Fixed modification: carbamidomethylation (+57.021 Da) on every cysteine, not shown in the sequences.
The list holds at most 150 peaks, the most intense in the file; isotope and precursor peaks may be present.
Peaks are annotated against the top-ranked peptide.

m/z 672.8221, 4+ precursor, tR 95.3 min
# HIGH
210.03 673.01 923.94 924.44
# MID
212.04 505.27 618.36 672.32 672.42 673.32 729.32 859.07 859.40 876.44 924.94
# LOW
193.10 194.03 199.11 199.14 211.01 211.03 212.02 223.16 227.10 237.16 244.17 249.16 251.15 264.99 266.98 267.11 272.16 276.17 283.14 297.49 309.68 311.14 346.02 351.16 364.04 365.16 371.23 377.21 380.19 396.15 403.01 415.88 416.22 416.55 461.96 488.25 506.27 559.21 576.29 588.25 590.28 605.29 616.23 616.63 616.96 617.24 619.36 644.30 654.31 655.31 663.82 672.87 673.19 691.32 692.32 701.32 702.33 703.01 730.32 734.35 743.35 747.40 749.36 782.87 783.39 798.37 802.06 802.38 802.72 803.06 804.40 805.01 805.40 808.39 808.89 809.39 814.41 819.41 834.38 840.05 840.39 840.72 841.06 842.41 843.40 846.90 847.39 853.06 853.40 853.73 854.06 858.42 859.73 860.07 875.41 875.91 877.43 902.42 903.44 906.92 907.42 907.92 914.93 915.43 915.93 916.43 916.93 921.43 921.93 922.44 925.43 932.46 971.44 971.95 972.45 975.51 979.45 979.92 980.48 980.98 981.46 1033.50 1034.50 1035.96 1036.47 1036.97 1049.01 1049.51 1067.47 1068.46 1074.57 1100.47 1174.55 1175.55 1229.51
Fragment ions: y2+ +TR at 276.17, y3+ +T at 377.21, y4+ +Q at 505.27, y5+ +L at 618.36, y5++ at 309.68, y6+ +E at 747.40, y7+ +E at 876.44, y12++ at 782.87, y13++ +Q at 846.90, y14++ +G at 875.41, y15++ +P at 923.94, y16++ +I at 980.48, y17++ +H at 1049.01, y20+++ +YEE at 840.05, y21+++ +G at 859.07, b6+ at 729.32, b6++ at 365.16, b7+ +I at 842.41, b15++ at 906.92, b16++ +E at 971.44, b17++ +E at 1035.96, y4-NH3+ at 488.25, y9-H2O+ at 1174.55, y15-H2O++ at 914.93, y15-NH3++ at 915.43, a6+ at 701.32, a7+ at 814.41, int. HI-CO at 223.16, int. HI at 251.15, int. EH at 267.11, int. PGQ at 283.14, int. EHI at 380.19, int. EEH at 396.15, int. YEEH at 559.21, int. PGQTRD at 655.31, y4+ isotope at 506.27, y5+ isotope at 619.36, a6+ isotope at 702.33, b6+ isotope at 730.32, y20+++ isotope at 840.39, y20+++ 2nd isotope at 840.72, y20+++ 3rd isotope at 841.06, y13++ isotope at 847.39, y21+++ isotope at 859.40, y21+++ 2nd isotope at 859.73, y21+++ 3rd isotope at 860.07, y14++ isotope at 875.91, b15++ isotope at 907.42, b15++ 2nd isotope at 907.92, y15-NH3++ isotope at 915.93, y15-NH3++ 2nd isotope at 916.43, y15-NH3++ 3rd isotope at 916.93, y15++ isotope at 924.44, y15++ 2nd isotope at 924.94, y15++ 3rd isotope at 925.43, y16++ isotope at 980.98, b17++ isotope at 1036.47, b17++ 2nd isotope at 1036.97, y17++ isotope at 1049.51, y9-H2O+ isotope at 1175.55
Putative peptide: LGYEEHIPGQTRDW[+15.9949]NEELQTTR
Confidence: medium

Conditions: The study's record names Homo sapiens and Mus musculus. Protein cleavage by trypsin. Instrument for these spectra: Q Exactive.